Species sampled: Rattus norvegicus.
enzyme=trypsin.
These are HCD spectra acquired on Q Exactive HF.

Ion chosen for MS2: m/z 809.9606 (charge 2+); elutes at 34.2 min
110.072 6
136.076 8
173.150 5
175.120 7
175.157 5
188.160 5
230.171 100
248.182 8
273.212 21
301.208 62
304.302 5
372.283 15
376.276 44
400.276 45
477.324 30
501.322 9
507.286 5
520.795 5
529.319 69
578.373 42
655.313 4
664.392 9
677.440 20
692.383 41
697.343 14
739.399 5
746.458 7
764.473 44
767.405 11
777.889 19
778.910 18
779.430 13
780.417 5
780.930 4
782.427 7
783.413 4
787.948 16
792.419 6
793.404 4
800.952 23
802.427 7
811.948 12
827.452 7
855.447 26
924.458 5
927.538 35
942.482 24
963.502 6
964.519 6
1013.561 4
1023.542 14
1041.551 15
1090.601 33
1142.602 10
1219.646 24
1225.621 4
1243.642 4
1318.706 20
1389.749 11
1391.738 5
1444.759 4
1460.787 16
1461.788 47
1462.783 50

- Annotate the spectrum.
  y1 at 376.276; y2 at 477.324; y3 at 578.373; y4 at 677.440; y5 at 764.473; y6 at 927.538; y7 at 1090.601; y8 at 1219.646; y9 at 1318.706; b1 at 301.208; b2 at 400.276; b3 at 529.319; b4 at 692.383; b5 at 855.447; b6 at 942.482; b7 at 1041.551; b8 at 1142.602; b9 at 1243.642; y5-H2O at 746.458; b7-H2O at 1023.542; a1 at 273.212; a2 at 372.283; a3 at 501.322; a4 at 664.392; a5 at 827.452; p-H2O²⁺ at 800.952; immonium Y at 136.076; intact tag at 230.171

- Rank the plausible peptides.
  (tmt)-AVEYYSVTTK(tmt)
How sure: almost certain
Also possible: n/a

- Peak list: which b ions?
  b1, b2, b3, b4, b5, b6, b7, b8 and b9.

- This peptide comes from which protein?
  Family with sequence similarity 120 member C (Fam120c, A0A8I6A052), residues 533 to 542.